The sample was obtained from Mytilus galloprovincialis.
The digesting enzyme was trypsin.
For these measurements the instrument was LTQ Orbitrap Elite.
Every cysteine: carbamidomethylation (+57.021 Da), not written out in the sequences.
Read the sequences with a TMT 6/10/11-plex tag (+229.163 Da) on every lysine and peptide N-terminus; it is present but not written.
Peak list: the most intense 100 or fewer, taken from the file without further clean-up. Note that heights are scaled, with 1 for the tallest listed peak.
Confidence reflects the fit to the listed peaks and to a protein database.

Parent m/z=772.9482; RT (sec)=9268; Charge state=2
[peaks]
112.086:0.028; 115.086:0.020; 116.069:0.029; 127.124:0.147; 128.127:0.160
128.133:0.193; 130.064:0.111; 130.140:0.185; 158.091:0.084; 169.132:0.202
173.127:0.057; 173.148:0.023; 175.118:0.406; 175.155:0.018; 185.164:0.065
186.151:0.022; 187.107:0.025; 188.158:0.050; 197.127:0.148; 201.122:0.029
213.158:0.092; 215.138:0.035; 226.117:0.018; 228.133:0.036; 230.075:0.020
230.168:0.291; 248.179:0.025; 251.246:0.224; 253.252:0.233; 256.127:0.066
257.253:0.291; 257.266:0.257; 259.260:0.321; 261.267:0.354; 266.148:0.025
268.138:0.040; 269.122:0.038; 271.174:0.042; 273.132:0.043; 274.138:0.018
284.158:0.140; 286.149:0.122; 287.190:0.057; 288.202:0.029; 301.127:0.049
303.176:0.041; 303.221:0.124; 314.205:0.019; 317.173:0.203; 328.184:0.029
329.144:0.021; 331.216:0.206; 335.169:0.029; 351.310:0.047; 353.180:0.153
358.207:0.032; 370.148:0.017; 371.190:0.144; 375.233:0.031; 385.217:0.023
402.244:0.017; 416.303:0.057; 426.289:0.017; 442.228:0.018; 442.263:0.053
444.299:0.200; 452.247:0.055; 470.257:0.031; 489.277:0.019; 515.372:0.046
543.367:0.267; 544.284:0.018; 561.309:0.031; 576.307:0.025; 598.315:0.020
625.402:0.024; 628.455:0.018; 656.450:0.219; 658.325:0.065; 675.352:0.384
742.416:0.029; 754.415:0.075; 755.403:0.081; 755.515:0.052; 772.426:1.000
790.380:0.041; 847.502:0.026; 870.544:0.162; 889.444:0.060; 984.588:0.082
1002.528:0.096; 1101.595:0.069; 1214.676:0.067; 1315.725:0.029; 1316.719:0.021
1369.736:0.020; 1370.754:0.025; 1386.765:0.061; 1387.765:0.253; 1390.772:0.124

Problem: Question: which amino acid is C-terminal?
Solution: R (arginine).

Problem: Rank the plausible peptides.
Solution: TLVLVDNWSLR
Chance of being right: 99%

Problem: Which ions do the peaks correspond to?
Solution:
112.086,Imm-R-NH3
127.124,tag reporter
128.127,tag reporter
128.133,tag reporter
130.140,tag reporter
158.091,y1-NH3+
175.118,y1+
230.168,whole tag
271.174,y2-NH3+
288.202,y2+
303.221,a1+
328.184,internal LVD
329.144,internal VDN
331.216,b1+
358.207,y3-NH3+
375.233,y3+
416.303,a2+
426.289,b2-H2O+
442.228,internal LVDN
444.299,b2+
515.372,a3+
543.367,b3+
544.284,y4-NH3+
561.309,y4+
628.455,a4+
656.450,b4+
658.325,y5-NH3+
675.352,y5+
755.515,b5+
790.380,y6+
870.544,b6+
889.444,y7+
984.588,b7+
1002.528,y8+
1101.595,y9+
1214.676,y10+

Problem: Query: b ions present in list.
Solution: b1, b2, b3, b4, b5, b6 and b7.